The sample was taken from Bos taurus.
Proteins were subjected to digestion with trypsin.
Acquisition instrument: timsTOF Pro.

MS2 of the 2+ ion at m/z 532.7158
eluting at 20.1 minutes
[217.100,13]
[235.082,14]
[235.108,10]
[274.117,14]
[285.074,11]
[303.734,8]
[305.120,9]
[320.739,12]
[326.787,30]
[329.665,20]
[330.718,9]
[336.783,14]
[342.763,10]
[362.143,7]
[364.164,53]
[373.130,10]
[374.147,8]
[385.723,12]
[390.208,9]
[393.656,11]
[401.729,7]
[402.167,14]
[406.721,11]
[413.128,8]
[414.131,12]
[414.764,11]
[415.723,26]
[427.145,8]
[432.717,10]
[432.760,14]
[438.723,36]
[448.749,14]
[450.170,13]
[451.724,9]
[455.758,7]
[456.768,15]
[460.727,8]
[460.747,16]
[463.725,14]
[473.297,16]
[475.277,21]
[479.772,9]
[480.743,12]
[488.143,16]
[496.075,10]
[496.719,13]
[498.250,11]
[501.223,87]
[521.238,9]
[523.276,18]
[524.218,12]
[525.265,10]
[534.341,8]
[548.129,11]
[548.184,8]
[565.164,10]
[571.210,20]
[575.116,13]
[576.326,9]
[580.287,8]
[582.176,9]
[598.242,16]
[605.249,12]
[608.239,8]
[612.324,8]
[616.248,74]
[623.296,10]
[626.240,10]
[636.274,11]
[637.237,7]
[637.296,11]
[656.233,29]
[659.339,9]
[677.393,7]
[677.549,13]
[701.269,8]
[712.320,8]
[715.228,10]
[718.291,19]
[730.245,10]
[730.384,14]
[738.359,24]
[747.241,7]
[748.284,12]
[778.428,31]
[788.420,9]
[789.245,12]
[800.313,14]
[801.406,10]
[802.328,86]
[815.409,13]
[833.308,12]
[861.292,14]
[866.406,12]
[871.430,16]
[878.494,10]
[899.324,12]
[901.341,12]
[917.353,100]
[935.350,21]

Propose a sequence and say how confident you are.
FDWDHC(+57.02)GK, probability 0.99

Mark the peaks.
235.108: a2; 364.164: y3; 450.170: y7-H2O++; 501.223: y4; 598.242: y5-H2O; 616.248: y5; 701.269: b5; 802.328: y6; 861.292: b6; 917.353: y7

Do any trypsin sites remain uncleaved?
Count: 0.